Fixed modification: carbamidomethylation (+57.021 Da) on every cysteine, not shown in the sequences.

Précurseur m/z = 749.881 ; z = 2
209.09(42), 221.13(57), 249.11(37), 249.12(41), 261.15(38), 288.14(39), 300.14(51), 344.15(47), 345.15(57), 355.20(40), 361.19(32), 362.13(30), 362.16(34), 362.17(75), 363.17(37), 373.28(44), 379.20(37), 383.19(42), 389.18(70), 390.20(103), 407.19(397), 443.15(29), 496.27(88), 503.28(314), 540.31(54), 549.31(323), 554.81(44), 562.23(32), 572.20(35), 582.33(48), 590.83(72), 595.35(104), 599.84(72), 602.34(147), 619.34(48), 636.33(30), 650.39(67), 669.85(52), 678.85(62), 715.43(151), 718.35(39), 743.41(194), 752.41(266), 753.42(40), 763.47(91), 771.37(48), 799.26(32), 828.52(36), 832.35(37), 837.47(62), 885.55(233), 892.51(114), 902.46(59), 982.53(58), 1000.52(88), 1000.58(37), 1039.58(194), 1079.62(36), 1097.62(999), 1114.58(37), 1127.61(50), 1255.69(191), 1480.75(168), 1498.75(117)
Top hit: GSNNSFEINYIIK [90%]
Mods: none; Elemental formula: C67H103N17O22; Explained intensity: 12%; Protein match: Adhesin domain-containing protein (BKM63_18700, A0A1J7C5D6); Protein positions: 112-124; Species: Flavobacterium johnsoniae; Precursor neutral mass: 1497.747 Da; Residues the ladder does not order: G1-S5, N9-Y10, I11-K13
Peak annotations:
| m/z | ion |
|---|---|
| 373.28 | y(3) |
| 443.15 | b(5)-NH3 |
| 554.81 | y(9)-H2O^2+ |
| 650.39 | y(5) |
| 763.47 | y(6) |
| 832.35 | b(8)-NH3 |
| 892.51 | y(7) |
| 1039.58 | y(8) |
| 1498.75 | precursor |

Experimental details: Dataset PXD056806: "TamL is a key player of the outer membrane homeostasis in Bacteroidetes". Species of origin: Flavobacterium johnsoniae. Sample details: medium: CYE medium. The proteins had been digested by trypsin. Tandem mass spectra were obtained on timsTOF Pro.